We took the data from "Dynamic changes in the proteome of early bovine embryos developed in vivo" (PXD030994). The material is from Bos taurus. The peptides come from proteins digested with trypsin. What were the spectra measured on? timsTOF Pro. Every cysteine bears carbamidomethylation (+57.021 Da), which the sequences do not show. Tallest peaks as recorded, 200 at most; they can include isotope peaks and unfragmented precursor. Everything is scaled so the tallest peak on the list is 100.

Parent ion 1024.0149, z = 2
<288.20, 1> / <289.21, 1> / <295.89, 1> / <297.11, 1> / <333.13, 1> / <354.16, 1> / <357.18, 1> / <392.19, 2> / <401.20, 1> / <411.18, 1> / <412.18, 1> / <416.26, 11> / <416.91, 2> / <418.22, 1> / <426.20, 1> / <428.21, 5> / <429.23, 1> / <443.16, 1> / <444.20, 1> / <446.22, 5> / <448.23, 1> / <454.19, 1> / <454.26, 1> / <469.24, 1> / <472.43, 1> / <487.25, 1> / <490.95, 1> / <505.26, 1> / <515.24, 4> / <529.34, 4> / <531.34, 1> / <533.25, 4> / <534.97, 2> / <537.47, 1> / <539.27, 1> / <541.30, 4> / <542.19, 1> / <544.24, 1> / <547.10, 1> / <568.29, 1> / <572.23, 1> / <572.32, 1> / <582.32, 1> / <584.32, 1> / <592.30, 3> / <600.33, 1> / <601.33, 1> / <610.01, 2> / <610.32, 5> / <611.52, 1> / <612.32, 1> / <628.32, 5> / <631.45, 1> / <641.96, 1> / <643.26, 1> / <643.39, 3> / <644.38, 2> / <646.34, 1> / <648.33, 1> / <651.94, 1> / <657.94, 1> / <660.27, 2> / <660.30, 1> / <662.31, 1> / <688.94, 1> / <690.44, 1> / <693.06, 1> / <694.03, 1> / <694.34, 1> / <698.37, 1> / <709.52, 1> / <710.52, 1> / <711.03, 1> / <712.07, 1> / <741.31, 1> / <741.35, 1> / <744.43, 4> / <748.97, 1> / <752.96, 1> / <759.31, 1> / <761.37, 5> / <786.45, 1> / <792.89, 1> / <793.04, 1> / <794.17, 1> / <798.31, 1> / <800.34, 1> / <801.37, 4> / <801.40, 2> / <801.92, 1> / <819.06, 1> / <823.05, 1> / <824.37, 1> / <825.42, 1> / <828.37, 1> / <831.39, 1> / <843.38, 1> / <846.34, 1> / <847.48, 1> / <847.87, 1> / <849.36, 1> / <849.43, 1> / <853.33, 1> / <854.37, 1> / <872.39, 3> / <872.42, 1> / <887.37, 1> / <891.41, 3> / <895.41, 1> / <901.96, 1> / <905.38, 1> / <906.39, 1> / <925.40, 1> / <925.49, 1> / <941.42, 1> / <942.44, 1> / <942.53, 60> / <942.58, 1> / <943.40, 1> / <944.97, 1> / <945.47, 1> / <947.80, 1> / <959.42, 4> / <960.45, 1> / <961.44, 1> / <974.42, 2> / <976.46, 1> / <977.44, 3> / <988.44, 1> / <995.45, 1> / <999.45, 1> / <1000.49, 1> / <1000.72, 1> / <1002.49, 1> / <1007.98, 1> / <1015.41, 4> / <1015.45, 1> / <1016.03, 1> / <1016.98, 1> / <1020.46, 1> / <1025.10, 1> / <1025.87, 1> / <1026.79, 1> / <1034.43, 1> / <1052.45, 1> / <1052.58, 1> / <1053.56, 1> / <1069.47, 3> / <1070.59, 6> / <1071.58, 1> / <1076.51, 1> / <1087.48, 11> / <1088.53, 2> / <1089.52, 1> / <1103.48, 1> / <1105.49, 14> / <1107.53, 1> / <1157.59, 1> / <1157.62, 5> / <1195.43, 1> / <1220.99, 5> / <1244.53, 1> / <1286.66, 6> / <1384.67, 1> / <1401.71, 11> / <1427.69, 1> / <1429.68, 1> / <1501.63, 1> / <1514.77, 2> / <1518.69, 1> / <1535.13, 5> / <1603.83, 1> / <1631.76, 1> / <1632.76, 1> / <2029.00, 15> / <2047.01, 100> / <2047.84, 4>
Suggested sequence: ASSSISIDESQPTTNIQIR [0.99]
Calculated mass: 2046.0229 Da
Precursor mass error: -3.7 ppm
Intensity explained: 62%
Order not fixed by the main ion series: A1-S2, P12-T13, I18-R19
Assignments: 288.20 (y2), 333.13 (b4), 416.26 (y3), 418.22 (a5), 428.21 (b5-18), 429.23 (int(ISID)), 446.22 (b5), 505.26 (a6), 515.24 (b6-18), 529.34 (y4), 533.25 (b6), 628.32 (b7-18), 643.39 (y5), 646.34 (b7), 744.43 (y6), 761.37 (b8), 792.89 (y14-17^2), 801.40 (y14^2), 849.43 (y15-17^2), 872.39 (b9-18), 925.49 (y8-17), 942.53 (y8), 944.97 (y17^2), 945.47 (y17^2 iso1), 959.42 (b10-18), 977.44 (b10), 1052.58 (y9-18), 1053.56 (y9-17), 1070.59 (y9), 1087.48 (b11-18), 1105.49 (b11), 1157.62 (y10), 1286.66 (y11), 1384.67 (y12-17), 1401.71 (y12), 1501.63 (b15-17), 1514.77 (y13), 1518.69 (b15), 1631.76 (b16), 1632.76 (b16 iso1), 2047.01 (p)